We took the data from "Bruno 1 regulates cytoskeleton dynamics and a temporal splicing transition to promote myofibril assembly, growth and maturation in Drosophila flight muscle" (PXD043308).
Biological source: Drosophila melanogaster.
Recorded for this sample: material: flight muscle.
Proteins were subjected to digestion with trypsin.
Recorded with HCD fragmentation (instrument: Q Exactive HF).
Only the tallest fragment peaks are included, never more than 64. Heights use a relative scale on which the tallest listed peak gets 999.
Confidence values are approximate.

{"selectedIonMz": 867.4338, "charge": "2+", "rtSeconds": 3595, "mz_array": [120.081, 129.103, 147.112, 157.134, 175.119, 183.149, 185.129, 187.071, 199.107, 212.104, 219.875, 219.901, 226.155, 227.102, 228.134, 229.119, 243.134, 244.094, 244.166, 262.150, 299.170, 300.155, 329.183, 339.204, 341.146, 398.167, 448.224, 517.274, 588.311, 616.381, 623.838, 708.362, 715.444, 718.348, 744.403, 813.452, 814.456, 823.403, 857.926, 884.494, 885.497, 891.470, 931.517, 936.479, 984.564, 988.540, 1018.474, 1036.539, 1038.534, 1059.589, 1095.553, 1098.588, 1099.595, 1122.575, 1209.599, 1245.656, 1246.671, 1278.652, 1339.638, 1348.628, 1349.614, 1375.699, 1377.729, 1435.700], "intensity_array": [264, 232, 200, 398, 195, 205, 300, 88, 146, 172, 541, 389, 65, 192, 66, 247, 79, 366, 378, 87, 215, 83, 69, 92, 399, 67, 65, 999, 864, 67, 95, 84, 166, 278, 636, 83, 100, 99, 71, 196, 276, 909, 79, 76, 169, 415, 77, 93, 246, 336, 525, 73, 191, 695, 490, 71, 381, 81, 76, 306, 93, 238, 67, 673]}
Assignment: AINPENGFFGVAPGTSR (0.99)
Modifications: none
Share of listed intensity explained: 51%
Backbone bonds with an ion: 11 of 16
Protein: Phosphoenolpyruvate carboxykinase [GTP] (Pepck2, Q7JXB5)
Protein positions: 343-359
Neutral mass: 1732.853 Da
Labelled peaks:
517.274 y5
891.470 y9
588.311 y6
1435.700 y14
744.403 y8
1095.553 y11
1209.599 y12
341.146 internal NPE
157.134 a2
185.129 b2
718.348 y14++
120.081 Imm-F
1038.534 y10
299.170 b3
175.119 y1
227.102 internal PE
212.104 internal NP
199.107 internal PE-CO
823.403 y16-NH3++
262.150 y2
398.167 internal PENG
228.134 internal IN
Further peaks fit a co-eluting peptide: DAGLEFDVAHTSVLTR (2+), giving b2 187.071, b3 244.094, y7 813.452, y8 884.494, y10 1098.588, y11 1245.656